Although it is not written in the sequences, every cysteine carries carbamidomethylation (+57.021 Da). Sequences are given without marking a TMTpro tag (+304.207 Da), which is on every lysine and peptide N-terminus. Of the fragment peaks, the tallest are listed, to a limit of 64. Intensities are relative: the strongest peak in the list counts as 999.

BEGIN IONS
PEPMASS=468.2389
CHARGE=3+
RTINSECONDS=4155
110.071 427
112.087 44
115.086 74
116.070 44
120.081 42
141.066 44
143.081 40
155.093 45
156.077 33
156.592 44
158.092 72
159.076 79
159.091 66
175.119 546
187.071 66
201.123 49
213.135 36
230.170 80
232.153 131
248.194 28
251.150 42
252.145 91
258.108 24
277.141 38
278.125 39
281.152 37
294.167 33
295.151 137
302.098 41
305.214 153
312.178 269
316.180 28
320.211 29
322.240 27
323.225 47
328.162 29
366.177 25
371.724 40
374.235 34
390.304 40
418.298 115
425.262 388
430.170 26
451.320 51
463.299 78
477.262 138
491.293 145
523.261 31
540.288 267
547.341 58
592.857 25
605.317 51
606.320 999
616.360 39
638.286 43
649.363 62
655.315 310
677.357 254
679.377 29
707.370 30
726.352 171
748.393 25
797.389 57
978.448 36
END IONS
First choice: WDAADDIHR [0.99]
PTMs: only the fixed ones
Molecular formula: C55[13C]7H92N16[15N]2O19
Calculated monoisotopic mass: 1401.6962 Da
Mass error: -0.9 ppm
Explained intensity: 77%
Bonds covered: 8 of 8
Source protein: Steroid receptor RNA activator 1 (SRA1, Q9HD15)
Protein positions: 161-169
Species: Homo sapiens
Residues whose order the peaks leave open: none
Peak annotations: b2 (606.320), y1 (175.119), imm. H (110.071), y3 (425.262), y5 (655.315), y2 (312.178), y4 (540.288), b3 (677.357), y6 (726.352), tag ion (305.214), b1 (491.293), y2-NH3 (295.151), int(DA-CO) (159.076), a1 (463.299), int(AA-CO) (115.086), y1-NH3 (158.092), imm. W (159.091), int(DA) (187.071), a3 (649.363), y7 (797.389), y2^2 (156.592), imm. R-NH3 (112.087), y5-NH3 (638.286), int(IH) (251.150), int(ADD) (302.098), int(AA) (143.081), y3^2 (213.135), b6 (978.448), y2-H2O (294.167), y4-NH3 (523.261), y5^2 (328.162), int(DIH) (366.177), b4 (748.393), int(DAA) (258.108)

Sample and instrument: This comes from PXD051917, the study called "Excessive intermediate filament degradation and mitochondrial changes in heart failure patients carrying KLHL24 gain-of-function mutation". The sample was sourced from Homo sapiens. The protease used was trypsin. The fragmentation method was HCD, and the measurements were made on Orbitrap Exploris 480.